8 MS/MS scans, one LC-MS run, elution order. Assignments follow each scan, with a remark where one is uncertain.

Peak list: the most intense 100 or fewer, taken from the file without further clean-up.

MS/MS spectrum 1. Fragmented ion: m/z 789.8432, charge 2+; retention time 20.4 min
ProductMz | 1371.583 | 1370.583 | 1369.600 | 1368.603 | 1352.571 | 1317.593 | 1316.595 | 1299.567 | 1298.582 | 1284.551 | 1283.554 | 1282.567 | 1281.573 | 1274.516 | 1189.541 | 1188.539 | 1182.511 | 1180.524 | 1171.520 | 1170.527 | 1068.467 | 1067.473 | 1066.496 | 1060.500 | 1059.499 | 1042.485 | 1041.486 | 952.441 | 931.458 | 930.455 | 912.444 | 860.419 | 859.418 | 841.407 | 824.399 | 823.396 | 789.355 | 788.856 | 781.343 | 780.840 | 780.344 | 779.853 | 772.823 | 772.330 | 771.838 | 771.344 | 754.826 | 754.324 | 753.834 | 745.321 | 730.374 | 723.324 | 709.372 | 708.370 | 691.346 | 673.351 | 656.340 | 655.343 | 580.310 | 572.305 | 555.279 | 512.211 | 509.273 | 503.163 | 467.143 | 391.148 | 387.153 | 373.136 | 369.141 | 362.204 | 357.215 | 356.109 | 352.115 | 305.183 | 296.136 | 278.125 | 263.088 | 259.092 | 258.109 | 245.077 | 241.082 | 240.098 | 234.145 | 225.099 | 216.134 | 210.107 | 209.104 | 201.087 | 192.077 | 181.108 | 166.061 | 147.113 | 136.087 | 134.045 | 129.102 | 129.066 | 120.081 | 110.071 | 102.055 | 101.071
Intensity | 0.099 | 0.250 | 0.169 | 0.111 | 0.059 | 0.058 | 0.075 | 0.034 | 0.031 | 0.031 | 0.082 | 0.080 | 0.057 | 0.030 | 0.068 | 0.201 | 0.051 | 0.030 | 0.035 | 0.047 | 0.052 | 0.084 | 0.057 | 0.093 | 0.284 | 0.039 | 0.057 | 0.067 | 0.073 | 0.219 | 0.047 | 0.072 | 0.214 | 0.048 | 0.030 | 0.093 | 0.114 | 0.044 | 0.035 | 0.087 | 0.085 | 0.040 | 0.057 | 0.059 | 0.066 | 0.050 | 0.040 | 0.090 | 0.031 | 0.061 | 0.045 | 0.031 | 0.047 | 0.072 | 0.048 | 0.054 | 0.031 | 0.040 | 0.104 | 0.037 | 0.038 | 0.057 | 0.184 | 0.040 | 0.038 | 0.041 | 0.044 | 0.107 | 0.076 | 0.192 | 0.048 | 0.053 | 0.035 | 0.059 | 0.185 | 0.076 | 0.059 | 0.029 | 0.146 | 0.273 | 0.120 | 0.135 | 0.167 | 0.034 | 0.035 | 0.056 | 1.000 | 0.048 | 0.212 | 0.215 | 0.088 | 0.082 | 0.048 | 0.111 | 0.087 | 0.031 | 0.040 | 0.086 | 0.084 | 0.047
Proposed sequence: KLDSQTGEAEEQED
Est. probability: 99%
Close rivals: none close
Theoretical neutral mass: 1577.6693 Da; Residues whose order the peaks leave open: K1-D3, S4-Q5
Fragment assignments: 101.071: Q immonium, 102.055: E immonium, 134.045: y1, 240.098: GEA-H2O internal, 245.077: y2-H2O, 258.109: GEA internal, 263.088: y2, 357.215: b3, 369.141: EEQ-H2O internal, 373.136: y3-H2O, 387.153: EEQ internal, 391.148: y3, 503.163: y4-NH3, 555.279: b5-NH3, 572.305: b5, 655.343: b6-H2O, 673.351: b6, 723.324: b13²⁺, 730.374: b7, 841.407: b8-H2O, 859.418: b8, 860.419: b8 isotope, 912.444: b9-H2O, 930.455: b9, 931.458: b9 isotope, 1041.486: b10-H2O, 1042.485: b10-H2O isotope, 1059.499: b10, 1060.500: b10 isotope, 1170.527: b11-H2O, 1188.539: b11, 1189.541: b11 isotope, 1298.582: b12-H2O, 1299.567: b12-NH3, 1316.595: b12, 1317.593: b12 isotope

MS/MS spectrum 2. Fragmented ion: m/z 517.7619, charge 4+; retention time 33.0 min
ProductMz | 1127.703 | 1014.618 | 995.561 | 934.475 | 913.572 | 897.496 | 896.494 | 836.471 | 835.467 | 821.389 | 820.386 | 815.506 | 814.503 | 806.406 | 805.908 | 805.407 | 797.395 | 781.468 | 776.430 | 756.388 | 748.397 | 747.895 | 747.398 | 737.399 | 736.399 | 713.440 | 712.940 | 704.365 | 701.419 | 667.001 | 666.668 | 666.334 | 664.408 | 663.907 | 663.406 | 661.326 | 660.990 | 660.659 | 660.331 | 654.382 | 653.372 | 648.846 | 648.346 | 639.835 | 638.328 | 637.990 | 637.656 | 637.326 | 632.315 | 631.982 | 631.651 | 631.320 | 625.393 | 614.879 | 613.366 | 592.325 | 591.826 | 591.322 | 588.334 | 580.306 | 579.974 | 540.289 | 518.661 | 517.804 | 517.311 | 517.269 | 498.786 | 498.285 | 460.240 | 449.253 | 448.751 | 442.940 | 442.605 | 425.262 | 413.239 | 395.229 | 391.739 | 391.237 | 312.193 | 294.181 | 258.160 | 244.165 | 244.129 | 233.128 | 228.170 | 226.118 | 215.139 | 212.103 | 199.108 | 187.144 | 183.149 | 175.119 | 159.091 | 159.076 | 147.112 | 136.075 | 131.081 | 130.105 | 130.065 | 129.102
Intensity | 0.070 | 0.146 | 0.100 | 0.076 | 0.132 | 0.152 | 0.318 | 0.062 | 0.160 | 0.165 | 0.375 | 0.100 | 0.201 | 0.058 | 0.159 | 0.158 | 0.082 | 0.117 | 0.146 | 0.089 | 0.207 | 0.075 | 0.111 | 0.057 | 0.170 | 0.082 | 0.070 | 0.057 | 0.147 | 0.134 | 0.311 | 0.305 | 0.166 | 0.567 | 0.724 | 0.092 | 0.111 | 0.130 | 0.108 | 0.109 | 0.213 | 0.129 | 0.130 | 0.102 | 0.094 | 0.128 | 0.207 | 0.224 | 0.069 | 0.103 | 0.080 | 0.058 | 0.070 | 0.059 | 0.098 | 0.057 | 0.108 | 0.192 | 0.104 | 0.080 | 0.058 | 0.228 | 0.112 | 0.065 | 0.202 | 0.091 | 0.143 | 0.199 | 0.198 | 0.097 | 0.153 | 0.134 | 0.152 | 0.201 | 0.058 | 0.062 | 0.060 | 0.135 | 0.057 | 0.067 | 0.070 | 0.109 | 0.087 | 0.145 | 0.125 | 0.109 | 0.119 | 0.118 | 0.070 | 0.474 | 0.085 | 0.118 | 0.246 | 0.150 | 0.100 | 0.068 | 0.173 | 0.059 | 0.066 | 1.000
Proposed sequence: ASGN[Deamidated]KDAQNWVDKIDHLR
Est. probability: 95%
Close rivals: none close
Theoretical neutral mass: 2067.0134 Da; Residues whose order the peaks leave open: G3-N4, D6-Q8, H16-L17
Fragment assignments: 131.081: a2, 159.076: b2, 159.091: W immonium, 175.119: y1, 391.237: y6²⁺, 391.739: y6²⁺ isotope, 425.262: y3, 448.751: y7²⁺, 449.253: y7²⁺ isotope, 498.285: y8²⁺, 498.786: y8²⁺ isotope, 540.289: y4, 579.974: y14³⁺, 580.306: y14³⁺ isotope, 591.322: y9²⁺, 591.826: y9²⁺ isotope, 592.325: y9²⁺ 2nd isotope, 637.326: y16³⁺, 637.656: y16³⁺ isotope, 637.990: y16³⁺ 2nd isotope, 638.328: y16³⁺ 3rd isotope, 639.835: y10-NH3²⁺, 648.346: y10²⁺, 648.846: y10²⁺ isotope, 653.372: y5, 666.334: y17³⁺, 666.668: y17³⁺ isotope, 667.001: y17³⁺ 2nd isotope, 781.468: y6, 805.407: y13²⁺, 805.908: y13²⁺ isotope, 806.406: y13²⁺ 2nd isotope, 896.494: y7, 897.496: y7 isotope, 995.561: y8

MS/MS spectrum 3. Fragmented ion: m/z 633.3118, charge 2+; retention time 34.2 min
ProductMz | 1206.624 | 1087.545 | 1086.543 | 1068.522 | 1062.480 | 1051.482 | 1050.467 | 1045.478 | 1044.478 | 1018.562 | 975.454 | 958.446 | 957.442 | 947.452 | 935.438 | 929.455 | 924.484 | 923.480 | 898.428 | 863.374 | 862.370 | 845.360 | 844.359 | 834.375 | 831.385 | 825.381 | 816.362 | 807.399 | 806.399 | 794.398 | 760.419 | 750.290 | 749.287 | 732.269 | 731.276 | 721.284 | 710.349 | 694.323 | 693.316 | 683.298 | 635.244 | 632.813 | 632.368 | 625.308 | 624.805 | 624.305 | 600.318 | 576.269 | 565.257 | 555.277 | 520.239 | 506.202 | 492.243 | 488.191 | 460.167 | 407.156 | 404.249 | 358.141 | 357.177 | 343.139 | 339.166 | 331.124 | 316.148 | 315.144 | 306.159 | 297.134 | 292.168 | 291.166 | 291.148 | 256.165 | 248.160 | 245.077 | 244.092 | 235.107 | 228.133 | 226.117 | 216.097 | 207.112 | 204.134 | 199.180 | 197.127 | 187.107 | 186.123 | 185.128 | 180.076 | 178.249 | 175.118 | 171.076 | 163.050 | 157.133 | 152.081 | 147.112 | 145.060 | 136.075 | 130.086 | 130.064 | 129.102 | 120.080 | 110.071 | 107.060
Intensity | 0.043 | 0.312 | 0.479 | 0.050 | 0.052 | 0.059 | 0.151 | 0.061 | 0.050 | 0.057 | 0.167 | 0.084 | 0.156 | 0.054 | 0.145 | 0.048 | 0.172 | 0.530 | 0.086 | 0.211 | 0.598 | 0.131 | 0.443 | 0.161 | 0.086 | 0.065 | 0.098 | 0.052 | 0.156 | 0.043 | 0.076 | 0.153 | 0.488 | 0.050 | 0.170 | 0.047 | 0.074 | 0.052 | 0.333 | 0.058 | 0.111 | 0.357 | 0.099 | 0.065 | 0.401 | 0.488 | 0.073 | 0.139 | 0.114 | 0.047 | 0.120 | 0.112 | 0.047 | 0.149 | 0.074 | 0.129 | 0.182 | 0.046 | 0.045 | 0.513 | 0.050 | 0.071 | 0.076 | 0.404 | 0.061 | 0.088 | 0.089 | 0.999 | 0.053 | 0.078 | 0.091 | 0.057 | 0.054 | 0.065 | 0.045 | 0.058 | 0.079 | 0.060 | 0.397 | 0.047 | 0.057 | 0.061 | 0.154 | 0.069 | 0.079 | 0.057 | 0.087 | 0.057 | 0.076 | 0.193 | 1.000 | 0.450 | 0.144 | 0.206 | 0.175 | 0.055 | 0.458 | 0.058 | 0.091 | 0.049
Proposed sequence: [Acetyl]-HYYENLISGK
Est. probability: 85%
Close rivals: none close
Theoretical neutral mass: 1264.6088 Da; Residues whose order the peaks leave open: none
Fragment assignments: 110.071: H immonium, 129.102: y1-H2O, 130.086: y1-NH3, 136.075: Y immonium, 145.060: SG internal, 147.112: y1, 152.081: a1, 180.076: b1, 186.123: y2-H2O, 187.107: y2-NH3, 204.134: y2, 216.097: EN-CO internal, 228.133: NL internal, 244.092: EN internal, 291.166: y3, 292.168: y3 isotope, 315.144: a2, 316.148: a2 isotope, 339.166: ENL-H2O internal, 343.139: b2, 357.177: ENL internal, 404.249: y4, 407.156: YEN internal, 488.191: b3-H2O, 506.202: b3, 520.239: YENL internal, 624.305: prec-H2O²⁺, 624.805: prec-H2O²⁺ isotope, 625.308: prec-H2O²⁺ 2nd isotope, 635.244: b4, 731.276: b5-H2O, 749.287: b5, 750.290: b5 isotope, 760.419: y7, 834.375: a6, 844.359: b6-H2O, 845.360: b6-H2O isotope, 862.370: b6, 863.374: b6 isotope, 923.480: y8, 924.484: y8 isotope, 957.442: b7-H2O, 958.446: b7-H2O isotope, 975.454: b7, 1044.478: b8-H2O, 1045.478: b8-H2O isotope, 1062.480: b8, 1086.543: y9, 1087.545: y9 isotope

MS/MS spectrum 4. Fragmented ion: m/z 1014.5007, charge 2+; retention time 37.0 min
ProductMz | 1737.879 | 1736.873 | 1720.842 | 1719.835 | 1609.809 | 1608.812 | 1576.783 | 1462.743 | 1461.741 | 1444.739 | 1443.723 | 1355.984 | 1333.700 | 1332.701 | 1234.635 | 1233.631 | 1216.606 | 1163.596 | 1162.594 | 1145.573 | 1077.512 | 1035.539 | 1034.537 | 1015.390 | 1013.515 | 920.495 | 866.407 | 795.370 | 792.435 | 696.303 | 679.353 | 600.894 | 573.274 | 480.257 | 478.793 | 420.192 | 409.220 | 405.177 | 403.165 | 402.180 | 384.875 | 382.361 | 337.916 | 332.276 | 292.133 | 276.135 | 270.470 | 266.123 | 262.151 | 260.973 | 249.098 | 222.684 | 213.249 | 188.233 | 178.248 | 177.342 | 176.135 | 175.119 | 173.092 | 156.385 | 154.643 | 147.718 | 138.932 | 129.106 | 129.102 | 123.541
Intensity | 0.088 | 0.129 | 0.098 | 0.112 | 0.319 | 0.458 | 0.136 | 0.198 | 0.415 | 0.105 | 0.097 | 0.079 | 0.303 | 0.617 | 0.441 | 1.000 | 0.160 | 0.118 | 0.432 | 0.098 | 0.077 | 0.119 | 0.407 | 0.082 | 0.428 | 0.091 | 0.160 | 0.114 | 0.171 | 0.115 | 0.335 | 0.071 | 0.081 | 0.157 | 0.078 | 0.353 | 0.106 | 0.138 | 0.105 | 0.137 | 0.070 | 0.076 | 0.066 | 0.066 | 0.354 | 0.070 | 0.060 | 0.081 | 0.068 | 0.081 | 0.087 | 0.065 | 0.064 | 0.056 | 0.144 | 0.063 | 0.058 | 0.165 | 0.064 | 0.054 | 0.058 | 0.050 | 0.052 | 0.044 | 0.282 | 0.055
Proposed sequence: M[Dioxidation]KQFEVAQNQLAQAFSR
Est. probability: 60%
Close rivals: none close
Fragment assignments: 175.119: y1, 262.151: y2, 276.135: QF internal, 292.133: b2, 402.180: b3-H2O, 403.165: b3-NH3, 405.177: QFE internal, 409.220: y3, 420.192: b3, 480.257: y4, 679.353: y6, 696.303: b5, 792.435: y7, 795.370: b6, 866.407: b7, 920.495: y8, 1034.537: y9, 1035.539: y9 isotope, 1145.573: y10-NH3, 1162.594: y10, 1163.596: y10 isotope, 1216.606: y11-NH3, 1233.631: y11, 1234.635: y11 isotope, 1332.701: y12, 1333.700: y12 isotope, 1443.723: y13-H2O, 1461.741: y13, 1462.743: y13 isotope, 1608.812: y14, 1609.809: y14 isotope, 1719.835: y15-NH3, 1720.842: y15-NH3 isotope, 1736.873: y15, 1737.879: y15 isotope

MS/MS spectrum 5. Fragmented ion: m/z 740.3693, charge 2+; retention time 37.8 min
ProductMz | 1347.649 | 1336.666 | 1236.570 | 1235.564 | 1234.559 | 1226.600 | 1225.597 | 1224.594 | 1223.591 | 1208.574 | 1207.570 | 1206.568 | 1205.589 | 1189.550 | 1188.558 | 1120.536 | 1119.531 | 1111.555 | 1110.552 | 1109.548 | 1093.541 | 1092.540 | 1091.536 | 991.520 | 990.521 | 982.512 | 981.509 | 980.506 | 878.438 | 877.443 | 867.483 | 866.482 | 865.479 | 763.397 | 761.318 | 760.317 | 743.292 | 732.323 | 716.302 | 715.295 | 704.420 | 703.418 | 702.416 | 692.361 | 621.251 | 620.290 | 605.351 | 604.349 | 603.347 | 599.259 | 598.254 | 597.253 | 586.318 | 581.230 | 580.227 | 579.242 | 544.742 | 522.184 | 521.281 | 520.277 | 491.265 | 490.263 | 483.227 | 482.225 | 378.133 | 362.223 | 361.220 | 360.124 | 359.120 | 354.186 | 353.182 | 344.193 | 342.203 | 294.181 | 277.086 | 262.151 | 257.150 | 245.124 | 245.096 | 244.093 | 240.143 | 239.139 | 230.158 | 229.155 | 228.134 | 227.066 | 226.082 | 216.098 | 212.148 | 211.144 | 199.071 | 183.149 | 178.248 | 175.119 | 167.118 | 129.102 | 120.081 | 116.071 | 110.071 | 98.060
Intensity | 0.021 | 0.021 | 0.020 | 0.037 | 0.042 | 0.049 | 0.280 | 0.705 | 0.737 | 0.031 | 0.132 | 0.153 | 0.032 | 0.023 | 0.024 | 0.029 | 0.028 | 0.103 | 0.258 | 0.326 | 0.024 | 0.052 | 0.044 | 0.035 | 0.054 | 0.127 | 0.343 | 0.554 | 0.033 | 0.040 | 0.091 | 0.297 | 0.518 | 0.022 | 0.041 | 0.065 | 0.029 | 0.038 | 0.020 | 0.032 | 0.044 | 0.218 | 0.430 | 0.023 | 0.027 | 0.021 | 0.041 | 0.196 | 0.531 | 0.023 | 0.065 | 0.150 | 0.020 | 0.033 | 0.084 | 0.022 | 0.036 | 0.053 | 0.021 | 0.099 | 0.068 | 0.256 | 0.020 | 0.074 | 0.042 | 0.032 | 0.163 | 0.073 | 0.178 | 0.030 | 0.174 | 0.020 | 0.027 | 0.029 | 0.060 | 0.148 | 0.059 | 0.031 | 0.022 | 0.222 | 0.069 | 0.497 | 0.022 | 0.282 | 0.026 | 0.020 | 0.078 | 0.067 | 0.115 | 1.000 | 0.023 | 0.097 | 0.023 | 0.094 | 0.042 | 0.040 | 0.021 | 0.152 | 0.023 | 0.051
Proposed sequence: [Acetyl]-TLNEDYVIEVSR
Est. probability: 70%
Close rivals: none close
Fragment assignments: 116.071: a1, 175.119: y1, 216.098: NE-CO internal, 226.082: NE-H2O internal, 228.134: LN internal, 229.155: a2, 230.158: a2 isotope, 239.139: b2-H2O, 240.143: b2-H2O isotope, 244.093: NE internal, 245.096: NE internal isotope, 245.124: y2-NH3, 257.150: b2, 262.151: y2, 342.203: VIE internal, 344.193: y3-NH3, 353.182: b3-H2O, 354.186: b3-H2O isotope, 359.120: NED internal, 360.124: NED internal isotope, 361.220: y3, 362.223: y3 isotope, 482.225: b4-H2O, 483.227: b4-H2O isotope, 490.263: y4, 491.265: y4 isotope, 522.184: NEDY internal, 586.318: y5-NH3, 597.253: b5-H2O, 598.254: b5-H2O isotope, 599.259: b5-H2O 2nd isotope, 603.347: y5, 604.349: y5 isotope, 605.351: y5 2nd isotope, 702.416: y6, 703.418: y6 isotope, 704.420: y6 2nd isotope, 760.317: b6-H2O, 761.318: b6-H2O isotope, 865.479: y7, 866.482: y7 isotope, 867.483: y7 2nd isotope, 980.506: y8, 981.509: y8 isotope, 982.512: y8 2nd isotope, 1091.536: y9-H2O, 1092.540: y9-H2O isotope, 1093.541: y9-H2O 2nd isotope, 1109.548: y9, 1110.552: y9 isotope, 1111.555: y9 2nd isotope, 1119.531: b9, 1120.536: b9 isotope, 1205.589: y10-H2O, 1206.568: y10-NH3, 1207.570: y10-NH3 isotope, 1208.574: y10-NH3 2nd isotope, 1223.591: y10, 1224.594: y10 isotope, 1225.597: y10 2nd isotope, 1226.600: y10 3rd isotope, 1336.666: y11

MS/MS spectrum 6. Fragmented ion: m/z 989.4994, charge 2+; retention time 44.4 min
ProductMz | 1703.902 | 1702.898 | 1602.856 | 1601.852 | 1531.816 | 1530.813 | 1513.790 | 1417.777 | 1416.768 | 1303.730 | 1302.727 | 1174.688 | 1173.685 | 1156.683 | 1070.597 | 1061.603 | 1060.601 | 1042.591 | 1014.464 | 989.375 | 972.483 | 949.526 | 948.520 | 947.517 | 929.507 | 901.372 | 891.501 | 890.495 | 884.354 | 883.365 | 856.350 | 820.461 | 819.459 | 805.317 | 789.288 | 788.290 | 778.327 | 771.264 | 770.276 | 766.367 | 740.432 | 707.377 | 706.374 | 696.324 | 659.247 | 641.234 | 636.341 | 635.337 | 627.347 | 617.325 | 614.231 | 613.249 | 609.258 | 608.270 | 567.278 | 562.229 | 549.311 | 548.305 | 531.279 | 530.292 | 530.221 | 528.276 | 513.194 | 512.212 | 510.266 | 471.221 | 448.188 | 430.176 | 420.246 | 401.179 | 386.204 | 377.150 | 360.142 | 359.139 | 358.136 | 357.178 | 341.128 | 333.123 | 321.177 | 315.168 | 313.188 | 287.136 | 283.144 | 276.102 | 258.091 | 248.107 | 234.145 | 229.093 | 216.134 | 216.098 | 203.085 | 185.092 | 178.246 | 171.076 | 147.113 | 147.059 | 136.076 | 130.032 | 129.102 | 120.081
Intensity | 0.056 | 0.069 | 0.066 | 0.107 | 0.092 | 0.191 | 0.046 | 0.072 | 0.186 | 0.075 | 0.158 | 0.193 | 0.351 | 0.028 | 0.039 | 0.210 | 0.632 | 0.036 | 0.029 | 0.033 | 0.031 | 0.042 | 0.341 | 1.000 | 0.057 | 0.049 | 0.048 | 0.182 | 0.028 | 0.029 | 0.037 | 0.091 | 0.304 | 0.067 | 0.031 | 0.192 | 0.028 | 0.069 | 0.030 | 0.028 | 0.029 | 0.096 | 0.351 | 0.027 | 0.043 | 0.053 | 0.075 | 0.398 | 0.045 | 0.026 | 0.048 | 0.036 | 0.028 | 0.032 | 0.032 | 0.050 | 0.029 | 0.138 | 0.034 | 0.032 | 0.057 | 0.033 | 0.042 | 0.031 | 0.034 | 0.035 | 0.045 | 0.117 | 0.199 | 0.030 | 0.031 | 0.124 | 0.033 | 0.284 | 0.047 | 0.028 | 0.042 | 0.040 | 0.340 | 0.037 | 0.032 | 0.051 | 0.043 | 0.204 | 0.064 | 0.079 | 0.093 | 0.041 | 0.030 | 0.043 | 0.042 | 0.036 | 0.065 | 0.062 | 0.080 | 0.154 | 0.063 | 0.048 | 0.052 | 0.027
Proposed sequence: C[Propionamide]TTANNELLGALASQVSSK
Est. probability: 75%
Close rivals: none close
Fragment assignments: 129.102: y1-H2O, 147.059: a1, 147.113: y1, 216.098: SQ internal, 216.134: y2-H2O, 229.093: NN internal, 234.145: y2, 248.107: a2, 258.091: b2-H2O, 276.102: b2, 287.136: TAN internal, 313.188: GALA internal, 315.168: SQV internal, 321.177: y3, 357.178: NEL internal, 358.136: NNE internal, 359.139: b3-H2O, 360.142: b3-H2O isotope, 377.150: b3, 386.204: ASQV internal, 401.179: TANN internal, 420.246: y4, 430.176: b4-H2O, 448.188: b4, 471.221: NNEL internal, 530.292: y5-H2O, 531.279: y5-NH3, 548.305: y5, 549.311: y5 isotope, 562.229: b5, 617.325: y6-H2O, 635.337: y6, 636.341: y6 isotope, 659.247: b6-NH3, 706.374: y7, 707.377: y7 isotope, 788.290: b7-NH3, 789.288: b7-NH3 isotope, 805.317: b7, 819.459: y8, 820.461: y8 isotope, 890.495: y9, 891.501: y9 isotope, 901.372: b8-NH3, 929.507: y10-H2O, 947.517: y10, 948.520: y10 isotope, 949.526: y10 2nd isotope, 1014.464: b9-NH3, 1042.591: y11-H2O, 1060.601: y11, 1061.603: y11 isotope, 1173.685: y12, 1174.688: y12 isotope, 1302.727: y13, 1303.730: y13 isotope, 1416.768: y14, 1417.777: y14 isotope, 1513.790: y15-NH3, 1530.813: y15, 1531.816: y15 isotope, 1601.852: y16, 1602.856: y16 isotope, 1702.898: y17, 1703.902: y17 isotope

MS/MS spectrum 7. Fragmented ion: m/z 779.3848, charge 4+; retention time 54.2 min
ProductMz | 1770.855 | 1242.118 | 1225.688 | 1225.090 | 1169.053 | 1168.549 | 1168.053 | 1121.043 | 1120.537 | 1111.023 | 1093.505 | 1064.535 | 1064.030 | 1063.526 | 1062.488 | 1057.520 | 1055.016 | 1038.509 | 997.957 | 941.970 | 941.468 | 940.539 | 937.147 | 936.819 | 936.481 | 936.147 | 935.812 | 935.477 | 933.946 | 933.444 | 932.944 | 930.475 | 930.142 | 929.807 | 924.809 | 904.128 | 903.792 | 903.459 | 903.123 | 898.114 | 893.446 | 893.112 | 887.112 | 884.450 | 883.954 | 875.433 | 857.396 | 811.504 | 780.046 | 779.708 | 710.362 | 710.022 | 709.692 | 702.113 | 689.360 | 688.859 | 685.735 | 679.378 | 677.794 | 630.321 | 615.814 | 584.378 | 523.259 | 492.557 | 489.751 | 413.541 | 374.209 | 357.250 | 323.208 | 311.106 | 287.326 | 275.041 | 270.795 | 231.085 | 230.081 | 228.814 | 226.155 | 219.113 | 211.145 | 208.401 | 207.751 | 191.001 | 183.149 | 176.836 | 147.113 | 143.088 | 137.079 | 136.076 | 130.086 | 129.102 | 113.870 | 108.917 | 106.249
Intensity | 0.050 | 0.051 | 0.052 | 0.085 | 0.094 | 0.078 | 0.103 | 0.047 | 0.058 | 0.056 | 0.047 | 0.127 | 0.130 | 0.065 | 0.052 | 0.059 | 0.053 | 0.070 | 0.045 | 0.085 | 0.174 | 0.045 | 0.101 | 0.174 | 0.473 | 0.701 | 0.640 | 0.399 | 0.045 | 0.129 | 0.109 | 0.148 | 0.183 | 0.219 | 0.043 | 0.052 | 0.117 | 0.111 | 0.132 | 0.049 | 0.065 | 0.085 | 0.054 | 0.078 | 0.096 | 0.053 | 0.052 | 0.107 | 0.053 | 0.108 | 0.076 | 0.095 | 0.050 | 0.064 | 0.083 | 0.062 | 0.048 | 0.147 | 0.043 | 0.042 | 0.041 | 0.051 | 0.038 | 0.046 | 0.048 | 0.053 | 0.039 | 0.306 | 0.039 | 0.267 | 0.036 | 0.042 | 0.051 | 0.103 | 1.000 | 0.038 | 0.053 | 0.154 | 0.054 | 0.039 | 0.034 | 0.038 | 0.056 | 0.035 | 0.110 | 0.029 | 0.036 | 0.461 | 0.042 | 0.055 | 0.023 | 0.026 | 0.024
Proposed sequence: YM[Oxidation]PPKLENPFDNYIIGLDEGAVNIPLK plus a calcium ion in place of two protons (+37.947 Da), site not determined
Est. probability: 45%
Close rivals: YM[Oxidation]PPKLENPFDNYILGLDEGAVNIPLK + a calcium ion in place of two protons (+37.947 Da) (site open) (prob. 45%)
The sequence fits with Ile and with Leu.
Fragment assignments (best match): 129.102: y1-H2O, 130.086: y1-NH3, 136.076: Y immonium, 137.079: Y immonium isotope, 147.113: y1, 183.149: IP-CO internal, 211.145: IP internal, 226.155: PK internal, 311.106: b2, 323.208: PPK internal, 357.250: y3, 489.751: y9²⁺, 584.378: y5, 679.378: PPKLEN internal, 688.859: y13²⁺, 689.360: y13²⁺ isotope, 811.504: y8, 875.433: b7, 883.954: y16²⁺, 884.450: y16²⁺ isotope, 903.123: y24³⁺, 903.459: y24³⁺ isotope, 903.792: y24³⁺ 2nd isotope, 904.128: y24³⁺ 3rd isotope, 935.477: y25³⁺, 935.812: y25³⁺ isotope, 936.147: y25³⁺ 2nd isotope, 936.481: y25³⁺ 3rd isotope, 941.468: y17²⁺, 941.970: y17²⁺ isotope, 1055.016: y19-NH3²⁺, 1063.526: y19²⁺, 1064.030: y19²⁺ isotope, 1064.535: y19²⁺ 2nd isotope

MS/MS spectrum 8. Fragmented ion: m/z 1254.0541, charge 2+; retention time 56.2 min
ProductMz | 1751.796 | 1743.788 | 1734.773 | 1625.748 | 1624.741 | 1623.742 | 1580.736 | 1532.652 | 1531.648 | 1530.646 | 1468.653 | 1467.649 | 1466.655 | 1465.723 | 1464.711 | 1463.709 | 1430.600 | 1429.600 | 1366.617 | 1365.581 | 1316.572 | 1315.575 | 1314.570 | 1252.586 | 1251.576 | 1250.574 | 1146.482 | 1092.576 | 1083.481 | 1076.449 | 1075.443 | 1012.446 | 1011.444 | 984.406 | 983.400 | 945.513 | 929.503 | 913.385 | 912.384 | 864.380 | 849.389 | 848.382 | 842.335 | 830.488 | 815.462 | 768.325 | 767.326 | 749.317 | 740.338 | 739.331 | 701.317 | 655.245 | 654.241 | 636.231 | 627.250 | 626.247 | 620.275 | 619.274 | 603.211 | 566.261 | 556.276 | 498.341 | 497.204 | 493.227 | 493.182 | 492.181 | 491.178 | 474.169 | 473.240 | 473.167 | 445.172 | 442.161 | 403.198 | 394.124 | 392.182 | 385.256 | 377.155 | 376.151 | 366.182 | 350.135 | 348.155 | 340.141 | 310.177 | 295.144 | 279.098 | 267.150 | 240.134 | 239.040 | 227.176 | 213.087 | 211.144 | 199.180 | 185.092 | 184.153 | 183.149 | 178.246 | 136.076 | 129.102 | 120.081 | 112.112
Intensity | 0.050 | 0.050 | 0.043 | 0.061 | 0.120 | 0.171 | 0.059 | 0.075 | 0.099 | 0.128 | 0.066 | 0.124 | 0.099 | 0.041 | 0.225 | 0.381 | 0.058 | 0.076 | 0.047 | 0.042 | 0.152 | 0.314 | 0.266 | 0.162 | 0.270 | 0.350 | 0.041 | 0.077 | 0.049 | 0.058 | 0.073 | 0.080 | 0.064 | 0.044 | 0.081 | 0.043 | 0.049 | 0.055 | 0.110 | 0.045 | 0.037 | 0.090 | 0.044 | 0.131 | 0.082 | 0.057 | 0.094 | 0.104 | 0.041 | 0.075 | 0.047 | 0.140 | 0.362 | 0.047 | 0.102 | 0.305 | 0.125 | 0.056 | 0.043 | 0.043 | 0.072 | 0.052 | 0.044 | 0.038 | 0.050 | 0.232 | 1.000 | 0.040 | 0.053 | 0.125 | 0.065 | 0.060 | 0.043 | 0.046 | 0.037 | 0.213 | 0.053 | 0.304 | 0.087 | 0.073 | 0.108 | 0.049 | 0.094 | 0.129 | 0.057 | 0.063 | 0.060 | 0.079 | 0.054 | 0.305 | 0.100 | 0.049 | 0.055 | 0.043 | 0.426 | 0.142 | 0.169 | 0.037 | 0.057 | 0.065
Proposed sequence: [Delta:H(2)C(2)]-AIPDYDYITDPAAYYEM[Oxidation]YYK
Est. probability: 90%
Close rivals: none close
Theoretical neutral mass: 2506.0926 Da; Residues whose order the peaks leave open: A1-I2, P3-D6, P11-A12, Y19-K20
Fragment assignments: 129.102: y1-H2O, 136.076: Y immonium, 183.149: a2, 184.153: a2 isotope, 211.144: b2, 310.177: y2, 473.240: y3, 556.276: y4-CH4SO, 620.275: y4, 701.317: b6, 749.317: y5, 848.382: y6-CH4SO, 849.389: y6-CH4SO isotope, 864.380: b7, 912.384: y6, 913.385: y6 isotope, 1011.444: y7-CH4SO, 1012.446: y7-CH4SO isotope, 1075.443: y7, 1076.449: y7 isotope, 1146.482: y8, 1250.574: y10-CH4SO, 1251.576: y10-CH4SO isotope, 1252.586: y10-CH4SO 2nd isotope, 1314.570: y10, 1315.575: y10 isotope, 1316.572: y10 2nd isotope, 1429.600: y11, 1430.600: y11 isotope, 1466.655: y12-CH4SO, 1467.649: y12-CH4SO isotope, 1468.653: y12-CH4SO 2nd isotope, 1530.646: y12, 1531.648: y12 isotope, 1532.652: y12 2nd isotope

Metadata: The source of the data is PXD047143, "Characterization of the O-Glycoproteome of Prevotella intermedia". Material from Prevotella intermedia ATCC 25611 = DSM 20706 was analysed. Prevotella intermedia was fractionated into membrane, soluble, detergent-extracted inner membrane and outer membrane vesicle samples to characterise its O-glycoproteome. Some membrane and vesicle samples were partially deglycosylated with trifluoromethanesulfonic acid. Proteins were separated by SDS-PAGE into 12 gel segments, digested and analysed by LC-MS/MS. The sample: strain: ATCC 25611. Cleavage enzyme: trypsin. The instrument used was Orbitrap Fusion Lumos.